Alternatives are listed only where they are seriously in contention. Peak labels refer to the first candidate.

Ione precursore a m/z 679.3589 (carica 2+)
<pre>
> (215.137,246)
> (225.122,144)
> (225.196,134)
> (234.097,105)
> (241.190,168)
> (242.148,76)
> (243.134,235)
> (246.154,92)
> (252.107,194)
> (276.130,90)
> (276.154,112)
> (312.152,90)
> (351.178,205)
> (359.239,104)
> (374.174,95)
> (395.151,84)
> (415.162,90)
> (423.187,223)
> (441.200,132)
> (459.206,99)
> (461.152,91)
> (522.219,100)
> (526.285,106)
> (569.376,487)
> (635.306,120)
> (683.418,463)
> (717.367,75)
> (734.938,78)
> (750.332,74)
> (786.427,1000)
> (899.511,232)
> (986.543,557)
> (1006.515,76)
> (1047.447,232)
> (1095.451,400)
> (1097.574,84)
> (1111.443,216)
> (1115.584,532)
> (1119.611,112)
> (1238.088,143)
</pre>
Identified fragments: 246.154 is y2, 359.239 is y3, 569.376 is y5, 683.418 is y6, 786.427 is y7, 899.511 is y8, 986.543 is y9, 1115.584 is y10, 243.134 is b2, 459.206 is b4, 1097.574 is y10-H2O, 225.122 is b2-H2O, 441.200 is b4-H2O, 215.137 is a2
Putative peptide: ELESLCNPIIAR
P(correct): 99%
Mods: none
Molecular formula: C58H100N16O19S
Observed mass: 1356.703 Da

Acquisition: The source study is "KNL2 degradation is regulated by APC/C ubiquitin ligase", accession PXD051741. Taxonomy: Arabidopsis thaliana. For digestion, trypsin was used. Acquisition was done on maXis.